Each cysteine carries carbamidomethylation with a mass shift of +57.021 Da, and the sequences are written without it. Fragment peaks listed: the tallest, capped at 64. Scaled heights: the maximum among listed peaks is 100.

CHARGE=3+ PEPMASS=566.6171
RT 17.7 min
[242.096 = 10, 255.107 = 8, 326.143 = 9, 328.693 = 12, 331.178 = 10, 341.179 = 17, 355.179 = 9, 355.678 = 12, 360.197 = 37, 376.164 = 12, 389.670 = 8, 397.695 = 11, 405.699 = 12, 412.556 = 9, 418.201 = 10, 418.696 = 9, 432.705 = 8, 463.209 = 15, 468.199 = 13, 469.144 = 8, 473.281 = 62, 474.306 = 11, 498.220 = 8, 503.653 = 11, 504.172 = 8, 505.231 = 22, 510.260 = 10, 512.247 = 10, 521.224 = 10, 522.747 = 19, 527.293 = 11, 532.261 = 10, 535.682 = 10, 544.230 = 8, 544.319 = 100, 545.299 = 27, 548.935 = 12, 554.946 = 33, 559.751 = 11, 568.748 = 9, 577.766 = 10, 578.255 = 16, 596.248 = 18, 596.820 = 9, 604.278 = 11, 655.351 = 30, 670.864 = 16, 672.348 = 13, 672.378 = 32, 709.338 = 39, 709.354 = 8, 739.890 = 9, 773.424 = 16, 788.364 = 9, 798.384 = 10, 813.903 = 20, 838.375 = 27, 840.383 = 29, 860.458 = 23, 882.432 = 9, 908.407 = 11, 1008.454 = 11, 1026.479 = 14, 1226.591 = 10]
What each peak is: 544.32 y5, 473.28 y4, 709.34 b6, 360.20 y3, 672.38 y6, 655.35 y6-17, 838.38 b7, 860.46 y8, 505.23 b9-17^2, 813.90 y14^2, 578.26 b5-18, 773.42 y7, 463.21 b8^2, 1026.48 b9, 468.20 b4, 604.28 b11-18^2, 1008.45 b9-18, 527.29 y5-17, 577.77 b10^2, 355.18 b6^2
Sequence: AMQHQIESTQAIGQR [99%]
Molecular formula: C69H116N24O24S; Calculated mass: 1696.8315 Da; Bond coverage: 9 of 14; Measured neutral mass: 1696.829 Da; Cleavage: one end was not made by the enzyme; Residues the ladder does not order: M2-H4, Q5-I6, G13-R15

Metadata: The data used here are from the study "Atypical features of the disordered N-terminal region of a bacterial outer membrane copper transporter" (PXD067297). The sample is from Caulobacter vibrioides NA1000. Sample details: strain: NA1000; medium: PYE. Protease used: trypsin. The instrument in this experiment was timsTOF Pro.